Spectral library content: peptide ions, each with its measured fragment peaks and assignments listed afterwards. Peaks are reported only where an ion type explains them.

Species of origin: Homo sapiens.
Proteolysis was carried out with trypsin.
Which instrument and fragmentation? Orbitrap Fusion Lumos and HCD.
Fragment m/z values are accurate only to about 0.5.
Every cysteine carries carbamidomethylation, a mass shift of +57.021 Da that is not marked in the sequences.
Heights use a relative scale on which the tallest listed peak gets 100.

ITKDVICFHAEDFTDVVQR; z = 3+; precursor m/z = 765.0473
1179.57; 100% = y10
501.30; 93% = y4
1108.49; 85% = y9
187.12; 72% = a2
1316.55; 67% = y11
175.07; 57% = y1
1109.45; 53% = y9 13C
979.38; 49% = y8
975.92; 42% = y16 2+
896.99; 36% = b15 2+
1180.46; 35% = y10 13C
1317.55; 33% = y11 13C
658.68; 32% = y11 2+
616.21; 30% = y5
717.39; 29% = y6
385.20; 29% = y3-NH3
918.74; 29% = y15 2+
864.47; 24% = y7
How sure: 0.99